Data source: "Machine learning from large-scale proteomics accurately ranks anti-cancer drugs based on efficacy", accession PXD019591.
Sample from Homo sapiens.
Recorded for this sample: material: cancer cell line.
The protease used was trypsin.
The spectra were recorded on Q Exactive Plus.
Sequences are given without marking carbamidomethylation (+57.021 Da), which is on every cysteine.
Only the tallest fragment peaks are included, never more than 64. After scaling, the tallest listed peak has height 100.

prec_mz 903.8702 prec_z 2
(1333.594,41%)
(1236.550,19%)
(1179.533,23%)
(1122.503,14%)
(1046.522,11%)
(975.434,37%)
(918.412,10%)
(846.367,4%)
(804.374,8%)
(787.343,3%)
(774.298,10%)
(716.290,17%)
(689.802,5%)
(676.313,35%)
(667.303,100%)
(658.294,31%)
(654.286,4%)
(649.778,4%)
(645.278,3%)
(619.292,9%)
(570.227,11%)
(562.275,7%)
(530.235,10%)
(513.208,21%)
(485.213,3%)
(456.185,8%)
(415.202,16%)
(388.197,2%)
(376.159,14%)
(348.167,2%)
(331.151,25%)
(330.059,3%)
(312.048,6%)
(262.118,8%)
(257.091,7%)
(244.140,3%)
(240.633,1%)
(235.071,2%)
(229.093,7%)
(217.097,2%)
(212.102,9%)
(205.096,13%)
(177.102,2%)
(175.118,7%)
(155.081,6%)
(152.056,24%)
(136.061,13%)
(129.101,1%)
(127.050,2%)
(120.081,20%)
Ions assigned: 175.12 -> y1, 774.30 -> y7, 716.29 -> y14++, 205.10 -> b2, 262.12 -> b3, 376.16 -> b4, 530.24 -> b6, 244.14 -> y2-H3PO4, 415.20 -> y4-H3PO4, 562.28 -> y5-H3PO4, 619.29 -> y6-H3PO4, 676.31 -> y7-H3PO4, 804.37 -> y8-H3PO4, 918.41 -> y9-H3PO4, 975.43 -> y10-H3PO4, 1122.50 -> y11-H3PO4, 1179.53 -> y12-H3PO4, 1236.55 -> y13-H3PO4, 667.30 -> y14-H3PO4++, 456.19 -> b5-NH3, 513.21 -> b6-NH3, 570.23 -> b7-NH3, 177.10 -> a2, 348.17 -> a4, 155.08 -> internal PG, 212.10 -> internal NP, 229.09 -> internal GGN, 120.08 -> F immonium
Best candidate: FGGNPGGFGNQGGFGNS(+79.97)R
P(correct): 99%
Alternatives: nothing close
Mass error: -0.7 ppm | Intensity explained: 69% | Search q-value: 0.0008 | Measured neutral mass: 1805.726 Da